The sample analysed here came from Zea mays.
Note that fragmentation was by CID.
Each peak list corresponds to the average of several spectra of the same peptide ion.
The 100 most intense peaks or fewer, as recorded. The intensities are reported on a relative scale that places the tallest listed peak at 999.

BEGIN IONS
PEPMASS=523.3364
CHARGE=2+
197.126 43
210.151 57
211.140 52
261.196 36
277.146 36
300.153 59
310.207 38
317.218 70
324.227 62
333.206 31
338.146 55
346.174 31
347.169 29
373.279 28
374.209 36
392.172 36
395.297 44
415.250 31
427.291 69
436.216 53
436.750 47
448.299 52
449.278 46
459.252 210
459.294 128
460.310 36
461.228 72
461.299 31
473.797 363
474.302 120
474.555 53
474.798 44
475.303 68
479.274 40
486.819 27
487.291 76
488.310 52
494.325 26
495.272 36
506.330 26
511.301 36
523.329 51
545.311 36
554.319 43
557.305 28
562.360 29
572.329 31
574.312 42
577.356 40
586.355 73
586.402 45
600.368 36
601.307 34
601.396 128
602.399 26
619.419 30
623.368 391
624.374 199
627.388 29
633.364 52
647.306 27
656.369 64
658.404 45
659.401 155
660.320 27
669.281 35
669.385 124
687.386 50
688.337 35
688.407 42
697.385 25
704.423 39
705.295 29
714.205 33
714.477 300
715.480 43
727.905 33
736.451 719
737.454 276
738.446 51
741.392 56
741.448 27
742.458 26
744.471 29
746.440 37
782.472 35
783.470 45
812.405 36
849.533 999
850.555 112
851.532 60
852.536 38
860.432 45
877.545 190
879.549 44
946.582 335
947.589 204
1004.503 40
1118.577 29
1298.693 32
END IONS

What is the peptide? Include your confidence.
  VPLIYSLLK	secure, 99%

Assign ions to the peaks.
- 373.279: y3
- 460.310: y4
- 623.368: y5
- 736.451: y6
- 849.533: y7
- 946.582: y8
- 473.797: y8++
- 197.126: b2
- 310.207: b3
- 586.355: b5
- 523.329: precursor++
- 211.140: int(PL)
- 277.146: int(IY)
- 324.227: int(PLI)
- 487.291: int(PLIY)
- 574.312: int(PLIYS)
- 474.302: y8++ M+1
- 474.798: y8++ M+2
- 624.374: y5 M+1
- 737.454: y6 M+1
- 738.446: y6 M+2
- 947.589: y8 M+1

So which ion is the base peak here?
m/z 849.533 is assigned as y7, that is, the last 7 residues (LIYSLLK), charge 1+.

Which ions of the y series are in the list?
y3, y4, y5, y6, y7 and y8.